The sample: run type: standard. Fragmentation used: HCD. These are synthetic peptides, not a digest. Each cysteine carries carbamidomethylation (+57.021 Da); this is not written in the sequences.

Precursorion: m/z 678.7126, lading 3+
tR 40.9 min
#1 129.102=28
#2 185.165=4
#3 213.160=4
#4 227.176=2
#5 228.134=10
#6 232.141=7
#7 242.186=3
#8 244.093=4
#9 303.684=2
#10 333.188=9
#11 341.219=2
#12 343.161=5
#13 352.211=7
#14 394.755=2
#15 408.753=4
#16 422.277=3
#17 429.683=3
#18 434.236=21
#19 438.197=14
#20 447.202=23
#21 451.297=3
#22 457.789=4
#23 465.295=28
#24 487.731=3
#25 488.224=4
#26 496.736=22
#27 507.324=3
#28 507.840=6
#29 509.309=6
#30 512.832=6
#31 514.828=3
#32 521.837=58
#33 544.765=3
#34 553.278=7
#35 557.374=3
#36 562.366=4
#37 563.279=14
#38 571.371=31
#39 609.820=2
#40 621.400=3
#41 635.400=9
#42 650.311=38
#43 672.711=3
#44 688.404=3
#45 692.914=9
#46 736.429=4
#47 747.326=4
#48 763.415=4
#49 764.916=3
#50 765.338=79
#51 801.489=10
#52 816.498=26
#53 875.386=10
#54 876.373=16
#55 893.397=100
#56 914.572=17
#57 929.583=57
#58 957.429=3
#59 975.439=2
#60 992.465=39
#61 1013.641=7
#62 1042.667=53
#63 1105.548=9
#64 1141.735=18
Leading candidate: KPPVSPPLLLVQDSETTGR (prob. 99%)
Modifications: none; Precursor mass error: +0.1 ppm; Residues whose order the peaks leave open: K1-V4, G18-R19
Peaks accounted for:
- y8, 893.397
- y7, 765.338
- b10 2+, 521.837
- b9, 929.583
- b10, 1042.667
- y9, 992.465
- y6, 650.311
- b11 2+, 571.371
- b9 2+, 465.295
- b8, 816.498
- y8 2+, 447.202
- y9 2+, 496.736
- y4, 434.236
- b11, 1141.735
- y8-NH3, 876.373
- y8-H2O 2+, 438.197
- y5, 563.279
- y8-H2O, 875.386
- internal VQ, 228.134
- y10, 1105.548
- y3, 333.188
- b12 2+, 635.400
- b13 2+, 692.914
- y10 2+, 553.278
- y2, 232.141
- b7 2+, 352.211
- b5, 509.309
- b10-H2O 2+, 512.832
- internal VQD, 343.161
- y7-H2O, 747.326
- internal LV-CO, 185.165
- internal LV, 213.160
- b8 2+, 408.753
- y9-NH3 2+, 488.224
- y14 2+, 763.415
- internal QD, 244.093
- b11-H2O 2+, 562.366
- b14 2+, 736.429
- y10-NH3 2+, 544.765
- y9-H2O 2+, 487.731
- precursor-H2O 3+, 672.711
- b4, 422.277
- internal LL, 227.176
- internal LVQ, 341.219
- b6 2+, 303.684
- y9-NH3, 975.439
- y11 2+, 609.820